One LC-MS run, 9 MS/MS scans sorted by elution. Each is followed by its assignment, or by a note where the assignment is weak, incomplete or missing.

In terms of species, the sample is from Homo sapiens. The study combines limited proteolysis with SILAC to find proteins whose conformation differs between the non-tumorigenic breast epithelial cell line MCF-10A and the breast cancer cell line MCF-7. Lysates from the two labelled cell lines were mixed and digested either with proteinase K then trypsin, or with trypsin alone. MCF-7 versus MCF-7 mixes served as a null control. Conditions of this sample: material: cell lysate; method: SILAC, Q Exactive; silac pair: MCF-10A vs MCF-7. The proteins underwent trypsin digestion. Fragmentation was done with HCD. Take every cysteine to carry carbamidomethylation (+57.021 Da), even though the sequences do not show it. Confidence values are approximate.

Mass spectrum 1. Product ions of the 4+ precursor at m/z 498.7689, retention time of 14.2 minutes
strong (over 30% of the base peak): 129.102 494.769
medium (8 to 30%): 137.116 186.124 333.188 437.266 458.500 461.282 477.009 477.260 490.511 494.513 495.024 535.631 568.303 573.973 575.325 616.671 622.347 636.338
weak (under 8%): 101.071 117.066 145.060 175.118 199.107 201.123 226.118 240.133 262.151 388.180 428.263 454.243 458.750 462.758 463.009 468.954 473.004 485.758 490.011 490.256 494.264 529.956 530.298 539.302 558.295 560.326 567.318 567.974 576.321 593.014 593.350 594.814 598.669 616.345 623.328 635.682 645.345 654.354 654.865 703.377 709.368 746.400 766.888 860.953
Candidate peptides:
1. SGKDLTKRSSQTQNKASR, high
Peaks accounted for: immonium Q (101.07), a2 (117.07), b2 (145.06), y1 (175.12), y2 (262.15), y3 (333.19), b4 (388.18), y4 (461.28), y16^4+ (462.76), y16^4+ M+1 (463.01), y17^4+ (477.01), y17^4+ M+1 (477.26), parent-H2O^4+ (494.26), parent-NH3^4+ (494.51), y14^3+ (535.63), y5-NH3 (558.30), y15^3+ (573.97), y5 (575.33), b11^2+ (594.81), y16^3+ (616.67), y17^3+ (635.68), b12-H2O^2+ (636.34), b12^2+ (645.35), y6 (703.38), b13^2+ (709.37), y13^2+ (746.40)

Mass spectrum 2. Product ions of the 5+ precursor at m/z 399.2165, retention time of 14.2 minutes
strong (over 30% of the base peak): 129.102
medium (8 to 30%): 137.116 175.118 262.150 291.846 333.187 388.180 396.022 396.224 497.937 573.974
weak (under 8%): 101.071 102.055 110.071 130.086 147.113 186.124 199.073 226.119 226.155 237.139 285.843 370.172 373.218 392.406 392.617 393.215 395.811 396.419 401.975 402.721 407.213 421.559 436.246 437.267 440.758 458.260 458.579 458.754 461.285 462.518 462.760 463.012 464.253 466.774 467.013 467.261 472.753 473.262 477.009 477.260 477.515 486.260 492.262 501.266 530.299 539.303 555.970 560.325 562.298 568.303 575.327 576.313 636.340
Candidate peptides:
1. SGKDLTKRSSQTQNKASR, high
Peaks accounted for: immonium Q (101.07), y1 (175.12), y2 (262.15), y3 (333.19), b4-H2O (370.17), b4 (388.18), parent-NH3^5+ (395.81), y7^2+ (402.72), y11^3+ (421.56), internal KDLT (458.26), y4 (461.29), y12^3+ (464.25), y13^3+ (497.94), b5 (501.27), y15^3+ (573.97), y5 (575.33), b12-H2O^2+ (636.34)

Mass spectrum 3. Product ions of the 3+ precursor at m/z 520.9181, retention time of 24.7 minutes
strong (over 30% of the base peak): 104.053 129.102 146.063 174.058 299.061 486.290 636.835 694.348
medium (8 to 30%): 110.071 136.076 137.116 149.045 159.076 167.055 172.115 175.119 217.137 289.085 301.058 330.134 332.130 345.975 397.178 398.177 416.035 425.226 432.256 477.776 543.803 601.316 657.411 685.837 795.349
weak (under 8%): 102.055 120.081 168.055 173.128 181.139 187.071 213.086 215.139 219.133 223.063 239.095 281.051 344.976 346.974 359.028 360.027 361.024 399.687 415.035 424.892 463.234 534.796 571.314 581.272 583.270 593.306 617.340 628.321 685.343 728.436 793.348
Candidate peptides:
1. [Acetyl]-MDADDSRAPKGSLR, high
Peaks accounted for: immonium M (104.05), a1 (146.06), internal DA-CO (159.08), b1 (174.06), y1 (175.12), internal DA (187.07), b2 (289.09), a3 (332.13), y12^3+ (424.89), y12^3+ M+1 (425.23), y4 (432.26), y13^3+ (463.23), y9-NH3^2+ (477.78), y9^2+ (486.29), y10-H2O^2+ (534.80), y10^2+ (543.80), y11^2+ (601.32), y12-NH3^2+ (628.32), y12^2+ (636.84), y13-H2O^2+ (685.34), y13-NH3^2+ (685.84), y13^2+ (694.35), y7 (728.44)

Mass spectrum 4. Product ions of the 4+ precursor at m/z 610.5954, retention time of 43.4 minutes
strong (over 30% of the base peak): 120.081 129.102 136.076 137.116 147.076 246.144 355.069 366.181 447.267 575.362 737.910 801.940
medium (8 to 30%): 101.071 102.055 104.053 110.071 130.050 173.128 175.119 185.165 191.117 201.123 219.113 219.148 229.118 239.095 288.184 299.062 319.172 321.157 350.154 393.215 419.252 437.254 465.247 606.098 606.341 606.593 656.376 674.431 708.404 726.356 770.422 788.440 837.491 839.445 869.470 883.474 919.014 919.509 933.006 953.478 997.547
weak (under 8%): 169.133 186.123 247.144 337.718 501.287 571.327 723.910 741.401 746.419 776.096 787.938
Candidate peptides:
1. ISVFRPGLRDVAYQYVKKGSR, high
Peaks accounted for: immonium Q (101.07), immonium F (120.08), immonium Y (136.08), a2 (173.13), y1 (175.12), internal KG (186.12), b2 (201.12), internal VF-CO (219.15), internal VF (247.14), y5^2+ (288.18), y3 (319.17), y6^2+ (337.72), y7^2+ (419.25), b10^2+ (571.33), y5 (575.36), parent-H2O^4+ (606.10), parent-NH3^4+ (606.34), parent-NH3^4+ M+1 (606.59), b12^2+ (656.38), y6 (674.43), b13^2+ (737.91), y20^3+ (776.10), b14^2+ (801.94), y7 (837.49), b15^2+ (883.47), y16^2+ (919.01), y16^2+ M+1 (919.51), b16^2+ (933.01)

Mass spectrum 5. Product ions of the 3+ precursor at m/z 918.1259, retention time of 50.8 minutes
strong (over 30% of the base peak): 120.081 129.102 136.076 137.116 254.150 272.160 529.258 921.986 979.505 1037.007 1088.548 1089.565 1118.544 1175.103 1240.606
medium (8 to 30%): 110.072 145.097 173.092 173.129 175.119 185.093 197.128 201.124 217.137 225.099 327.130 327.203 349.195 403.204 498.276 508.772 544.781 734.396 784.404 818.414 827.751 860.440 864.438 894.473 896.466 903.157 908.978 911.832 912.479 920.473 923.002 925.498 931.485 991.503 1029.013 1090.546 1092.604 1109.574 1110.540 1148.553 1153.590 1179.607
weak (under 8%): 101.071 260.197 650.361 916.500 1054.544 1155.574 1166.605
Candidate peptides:
1. ATVMLYDDGNKRWLPAGTGPQAFSR at M+1, fairly high
Peaks accounted for: immonium Q (101.07), immonium F (120.08), immonium Y (136.08), a2 (145.10), b2 (173.09), internal TV-CO (173.13), y1 (175.12), internal TV (201.12), b3-H2O (254.15), b3 (272.16), b4 (403.20), b5-H2O (498.28), y11^2+ (544.78), y23^3+ (860.44), y9 (920.47), y17^2+ (921.99), y18^2+ (979.51), y10 (991.50), y19^2+ (1037.01), y11 (1088.55), y20^2+ (1118.54), y21^2+ (1175.10), y22^2+ (1240.61)

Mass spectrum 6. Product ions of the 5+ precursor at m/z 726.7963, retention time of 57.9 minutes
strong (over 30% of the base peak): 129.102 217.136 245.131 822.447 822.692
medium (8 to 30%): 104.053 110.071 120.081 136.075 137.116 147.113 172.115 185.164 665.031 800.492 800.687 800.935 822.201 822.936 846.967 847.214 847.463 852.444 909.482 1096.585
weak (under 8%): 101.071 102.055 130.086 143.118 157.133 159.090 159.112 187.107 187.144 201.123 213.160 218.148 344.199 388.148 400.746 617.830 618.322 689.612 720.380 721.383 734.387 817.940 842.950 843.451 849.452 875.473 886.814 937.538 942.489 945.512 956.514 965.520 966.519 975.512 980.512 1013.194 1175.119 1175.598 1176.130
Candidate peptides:
1. MLVSGAGDIKLTKDGNVLLHEMQIQHPTASLIAK at M+1, fairly high
Peaks accounted for: immonium Q (101.07), immonium E (102.06), immonium M (104.05), immonium H (110.07), y1-H2O (129.10), y1-NH3 (130.09), y1 (147.11), y2-NH3 (201.12), a2 (217.14), y2 (218.15), b2 (245.13), b3 (344.20), y8^2+ (400.75), y8 (800.49), y15-H2O^2+ (843.45), y15^2+ (852.44), y9 (937.54), y17-H2O^2+ (956.51), y17^2+ (965.52), b21^2+ (1096.59)

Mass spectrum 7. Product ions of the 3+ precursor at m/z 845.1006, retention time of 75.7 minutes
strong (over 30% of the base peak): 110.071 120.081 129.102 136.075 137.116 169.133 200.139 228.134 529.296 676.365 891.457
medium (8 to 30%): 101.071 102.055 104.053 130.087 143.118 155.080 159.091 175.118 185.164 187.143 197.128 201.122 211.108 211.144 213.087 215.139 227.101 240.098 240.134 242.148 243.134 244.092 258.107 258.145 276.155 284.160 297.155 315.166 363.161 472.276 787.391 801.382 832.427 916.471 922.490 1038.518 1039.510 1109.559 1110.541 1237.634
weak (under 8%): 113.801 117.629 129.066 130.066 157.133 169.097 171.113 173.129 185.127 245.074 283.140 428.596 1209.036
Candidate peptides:
1. NLSPVVSNELLEQAFSQFGPVEK at M+1, low
2. NLSPVVSN[Deamidated]ELLEQAFSQFGPVEK, low
3. NLSPVVSNELLEQ[Deamidated]AFSQFGPVEK, very low
Peaks accounted for for the leading candidate: immonium Q (101.07), immonium E (102.06), immonium F (120.08), y1-H2O (129.10), y2-NH3^2+ (130.07), y1-NH3 (130.09), internal GP (155.08), internal PV-CO (169.13), internal LS-CO (173.13), internal PV (197.13), a2 (200.14), internal LS (201.12), b2-NH3 (211.11), internal EL-CO (215.14), b2 (228.13), internal EQ-H2O (240.10), internal EL (243.13), internal NE (244.09), internal EQ (258.11), y2-H2O (258.15), y2 (276.16), internal SPV (284.16), b3-H2O (297.16), b3 (315.17), y4 (472.28), y5 (529.30), y6 (676.37), y7-NH3 (787.39), y8 (891.46), y9 (1038.52), y10 (1109.56)

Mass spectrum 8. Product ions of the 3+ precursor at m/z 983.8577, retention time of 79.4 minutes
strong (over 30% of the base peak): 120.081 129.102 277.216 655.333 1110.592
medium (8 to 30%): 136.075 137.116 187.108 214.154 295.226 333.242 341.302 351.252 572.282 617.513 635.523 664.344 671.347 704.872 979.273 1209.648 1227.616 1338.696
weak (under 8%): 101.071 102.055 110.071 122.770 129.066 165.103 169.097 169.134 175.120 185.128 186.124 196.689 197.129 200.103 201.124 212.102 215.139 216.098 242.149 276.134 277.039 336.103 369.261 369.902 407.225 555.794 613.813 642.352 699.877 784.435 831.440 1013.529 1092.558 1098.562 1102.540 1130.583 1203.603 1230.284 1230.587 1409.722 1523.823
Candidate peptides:
1. FQNAPREALAQTVLAEVPTQLVSYFR at M+1, fairly high
Peaks accounted for: immonium Q (101.07), immonium E (102.06), immonium F (120.08), immonium Y (136.08), internal AP (169.10), internal VP-CO (169.13), y1 (175.12), internal AL (185.13), internal VS (187.11), internal VP (197.13), internal AQ (200.10), internal TV (201.12), internal QL-CO (214.15), internal QL (242.15), b2 (276.13), y9^2+ (555.79), y4 (572.28), b11^2+ (613.81), b12-H2O^2+ (655.33), b12^2+ (664.34), y5 (671.35), b13-H2O^2+ (704.87), y6 (784.44), y8 (1013.53), y9-H2O (1092.56), b10 (1098.56), y9 (1110.59), b21-H2O^2+ (1130.58), y10 (1209.65), y11 (1338.70), y12 (1409.72)

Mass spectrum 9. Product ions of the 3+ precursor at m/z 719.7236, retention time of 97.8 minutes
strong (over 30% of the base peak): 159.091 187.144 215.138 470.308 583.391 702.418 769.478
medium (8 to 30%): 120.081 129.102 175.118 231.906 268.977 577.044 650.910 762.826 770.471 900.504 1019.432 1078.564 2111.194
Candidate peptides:
1. TLWTVLDAIDQMWLPVVR at M+1, fairly high
Peaks accounted for: immonium W (159.09), y1 (175.12), a2 (187.14), b2 (215.14), y4 (470.31), y5 (583.39), y7 (900.50)